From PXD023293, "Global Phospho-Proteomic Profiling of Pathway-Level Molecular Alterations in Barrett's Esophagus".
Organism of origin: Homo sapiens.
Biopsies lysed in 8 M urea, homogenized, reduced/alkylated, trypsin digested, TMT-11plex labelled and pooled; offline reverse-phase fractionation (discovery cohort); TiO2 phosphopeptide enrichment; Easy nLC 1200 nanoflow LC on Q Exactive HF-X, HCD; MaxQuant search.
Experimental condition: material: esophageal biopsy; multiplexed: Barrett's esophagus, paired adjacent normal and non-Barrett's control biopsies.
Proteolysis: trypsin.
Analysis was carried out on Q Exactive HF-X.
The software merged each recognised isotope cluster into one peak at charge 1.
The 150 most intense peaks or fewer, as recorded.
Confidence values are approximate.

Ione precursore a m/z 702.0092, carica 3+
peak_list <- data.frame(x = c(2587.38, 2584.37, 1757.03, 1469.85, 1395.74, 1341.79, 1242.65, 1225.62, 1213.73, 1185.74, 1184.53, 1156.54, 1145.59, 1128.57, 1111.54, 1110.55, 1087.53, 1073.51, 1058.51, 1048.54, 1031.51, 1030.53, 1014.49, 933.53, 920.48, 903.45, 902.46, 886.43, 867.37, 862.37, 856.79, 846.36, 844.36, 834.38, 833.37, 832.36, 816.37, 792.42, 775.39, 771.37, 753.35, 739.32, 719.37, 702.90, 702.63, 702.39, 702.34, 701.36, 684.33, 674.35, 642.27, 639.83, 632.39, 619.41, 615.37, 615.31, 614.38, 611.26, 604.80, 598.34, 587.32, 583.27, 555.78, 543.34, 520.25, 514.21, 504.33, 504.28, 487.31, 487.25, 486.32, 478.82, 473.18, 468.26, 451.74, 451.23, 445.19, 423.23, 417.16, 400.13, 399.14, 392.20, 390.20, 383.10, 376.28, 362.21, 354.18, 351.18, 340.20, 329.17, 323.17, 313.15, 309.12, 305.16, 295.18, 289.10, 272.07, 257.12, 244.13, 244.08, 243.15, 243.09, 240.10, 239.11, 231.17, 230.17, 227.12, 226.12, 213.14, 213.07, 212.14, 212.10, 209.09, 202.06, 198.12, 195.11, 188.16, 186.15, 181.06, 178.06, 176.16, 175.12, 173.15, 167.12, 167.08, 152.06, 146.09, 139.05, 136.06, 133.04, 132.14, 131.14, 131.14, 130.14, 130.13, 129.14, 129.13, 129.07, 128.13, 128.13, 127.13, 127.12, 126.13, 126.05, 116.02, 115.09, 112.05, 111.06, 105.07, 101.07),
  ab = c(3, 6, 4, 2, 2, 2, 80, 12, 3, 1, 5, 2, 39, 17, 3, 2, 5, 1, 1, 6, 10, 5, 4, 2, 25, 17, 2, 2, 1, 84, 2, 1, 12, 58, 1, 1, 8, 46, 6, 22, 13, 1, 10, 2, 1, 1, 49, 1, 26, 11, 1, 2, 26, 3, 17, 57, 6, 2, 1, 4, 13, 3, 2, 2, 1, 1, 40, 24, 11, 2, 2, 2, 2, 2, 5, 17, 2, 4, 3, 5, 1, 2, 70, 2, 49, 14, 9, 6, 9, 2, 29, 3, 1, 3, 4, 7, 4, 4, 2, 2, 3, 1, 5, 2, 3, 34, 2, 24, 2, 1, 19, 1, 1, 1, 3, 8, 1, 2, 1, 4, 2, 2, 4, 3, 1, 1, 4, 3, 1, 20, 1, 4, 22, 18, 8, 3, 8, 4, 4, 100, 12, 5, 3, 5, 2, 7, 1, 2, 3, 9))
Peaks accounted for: Imm-Q at 101.07; tag reporter at 126.13; tag reporter at 127.12; tag reporter at 127.13; tag reporter at 128.13; tag reporter at 128.13; tag reporter at 129.13; tag reporter at 129.14; tag reporter at 130.13; tag reporter at 130.14; tag reporter at 131.14; tag reporter at 131.14; tag reporter iso1 at 132.14; Imm-C(cam) at 133.04; internal-PP-CO at 167.12; internal-PP at 195.11; internal-PQ-CO at 198.12; internal-PQ at 226.12; internal-PQ iso1 at 227.12; intact tag at 230.17; intact tag iso1 at 231.17; internal-QQ at 257.12; internal-QC(cam) at 289.10; internal-PQS at 313.15; internal-PPQ at 323.17; internal-PQQ at 354.18; a1 at 362.21; y1 at 376.28; b1 at 390.20; internal-QQC(cam) at 417.16; internal-PPQQ at 451.23; internal-PQSC(cam) at 473.18; y2-H2O at 486.32; b2 at 487.25; y2-NH3 at 487.31; y2 at 504.33; internal-PQQC(cam) at 514.21; a3 at 587.32; internal-PPQQC(cam) at 611.26; y3-H2O at 614.38; b3 at 615.31; y3-NH3 at 615.37; y3 at 632.39; internal-PQQC(cam)Q at 642.27; b4-H2O at 684.33; internal-PPQQC(cam)Q at 739.32; y4-NH3 at 775.39; y4 at 792.42; a5 at 834.38; b5-H2O at 844.36; b5 at 862.37; y5-NH3 at 903.45; y5 at 920.48; y6-NH3 at 1031.51; y6 at 1048.54; y7-NH3 at 1128.57; y7 at 1145.59; a8 at 1156.54; b8 at 1184.53; y8-NH3 at 1225.62; y8 at 1242.65
Peptide matches: {"(tmt)-C(cam)PQSC(cam)PPQQC(cam)QQK(tmt)": 0.99}
Formula: C80[13C]8H144N24[15N]2O27S3; Error: -0.4 ppm; Intensity explained: 76%; Cleavages seen: 11 of 12; Precursor neutral mass: 2103.006 Da